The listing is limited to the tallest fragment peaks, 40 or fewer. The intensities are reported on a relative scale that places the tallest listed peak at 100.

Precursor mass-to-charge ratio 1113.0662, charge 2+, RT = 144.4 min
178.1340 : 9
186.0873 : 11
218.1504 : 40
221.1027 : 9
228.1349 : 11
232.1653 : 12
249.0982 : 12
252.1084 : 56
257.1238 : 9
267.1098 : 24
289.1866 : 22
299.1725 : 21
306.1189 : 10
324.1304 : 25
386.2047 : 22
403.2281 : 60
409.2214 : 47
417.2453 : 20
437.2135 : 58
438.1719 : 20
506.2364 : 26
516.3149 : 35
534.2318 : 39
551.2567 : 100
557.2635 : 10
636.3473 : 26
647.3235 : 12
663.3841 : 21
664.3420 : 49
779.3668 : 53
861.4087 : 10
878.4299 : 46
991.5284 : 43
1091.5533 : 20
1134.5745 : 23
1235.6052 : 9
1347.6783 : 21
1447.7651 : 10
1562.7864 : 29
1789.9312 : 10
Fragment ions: 218.1504 is y2 +AK, 289.1866 is y3 +A, 403.2281 is y4 +N, 516.3149 is y5 +I, 663.3841 is y6 +F, 1091.5533 is y10, 1347.6783 is y12 +LE[Methyl], 437.2135 is b4, 551.2567 is b5 +N, 664.3420 is b6 +I, 779.3668 is b7 +D, 878.4299 is b8 +V, 991.5284 is b9 +L, 1134.5745 is b10 +E[Methyl], 386.2047 is y4-NH3, 534.2318 is b5-NH3, 647.3235 is b6-NH3, 861.4087 is b8-NH3, 409.2214 is a4, 636.3473 is a6, 186.0873 is int. NA, 228.1349 is int. NI, 249.0982 is int. EH-H2O, 252.1084 is int. HN, 257.1238 is int. NAA, 267.1098 is int. EH, 299.1725 is int. INA, 306.1189 is int. GEH-H2O, 324.1304 is int. GEH, 438.1719 is int. GEHN
Match: LGEHNIDVLE[Methyl]GNEQFINAAK
How sure: 90%
Calculated mass: 2224.1124 Da
Matched intensity: 87%
Protein match: Trypsin (P00761)
Position in protein: 58-77
Species: Sus scrofa
Measured neutral mass: 2224.118 Da
Stretches of unproven order: L1-H4, G11-Q14, A19-K20

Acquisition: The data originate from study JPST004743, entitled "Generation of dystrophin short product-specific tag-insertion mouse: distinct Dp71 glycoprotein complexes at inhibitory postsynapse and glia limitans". Species: Mus musculus. The study built a mouse with a hemagglutinin (HA) tag inserted specifically into the short dystrophin product Dp71, to follow native Dp71 expression in the brain. Anti-HA pull-downs were used to find Dp71 binding partners in synaptic and glial complexes. The one run deposited comes from the tag-insertion (transgenic) mouse. Anti-HA immunoprecipitation of Dp71 complexes from adult mouse brain tissue; LC-MS/MS on a Q Exactive. Enzyme used for proteolysis: trypsin. Instrument = Q Exactive; fragmentation = HCD.